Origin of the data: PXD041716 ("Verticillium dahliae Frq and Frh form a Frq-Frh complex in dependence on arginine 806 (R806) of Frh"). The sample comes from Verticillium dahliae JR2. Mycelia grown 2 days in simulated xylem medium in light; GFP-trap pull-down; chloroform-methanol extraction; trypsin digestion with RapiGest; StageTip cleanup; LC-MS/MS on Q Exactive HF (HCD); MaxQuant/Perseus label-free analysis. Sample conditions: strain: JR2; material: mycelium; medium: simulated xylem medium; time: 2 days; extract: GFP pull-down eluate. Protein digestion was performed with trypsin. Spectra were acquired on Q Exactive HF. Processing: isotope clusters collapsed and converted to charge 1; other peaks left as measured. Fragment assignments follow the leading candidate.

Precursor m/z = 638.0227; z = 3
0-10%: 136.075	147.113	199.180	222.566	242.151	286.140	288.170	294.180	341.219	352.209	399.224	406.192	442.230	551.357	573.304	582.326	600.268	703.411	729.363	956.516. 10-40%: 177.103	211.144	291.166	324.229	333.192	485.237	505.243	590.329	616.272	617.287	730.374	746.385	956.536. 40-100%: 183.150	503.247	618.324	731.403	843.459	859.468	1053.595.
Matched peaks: y1 (147.113), y3 (291.166), y4 (406.192), y5 (503.247), y6 (617.287), y7 (730.374), y8 (843.459), y9 (956.536), y10 (1053.595), b2 (333.192), b4 (505.243), b5 (618.324), b6 (731.403), b7 (859.468), b8 (956.516), y5-H2O (485.237), y6-NH3 (600.268), y11-H2O++ (582.326), a1 (177.103), a5 (590.329), a6 (703.411), int(PI-CO) (183.150), int(PI) (211.144), int(IQ) (242.151), int(GDI) (286.140), int(PIL) (324.229), int(LLN) (341.219), int(GDII) (399.224), int(PILLN) (551.357)
Sequences that fit: {"(cam)-FKGDIIQPILLNPDGSK": "low", "FK(cam)GDIIQPILLNPDGSK": "very low"}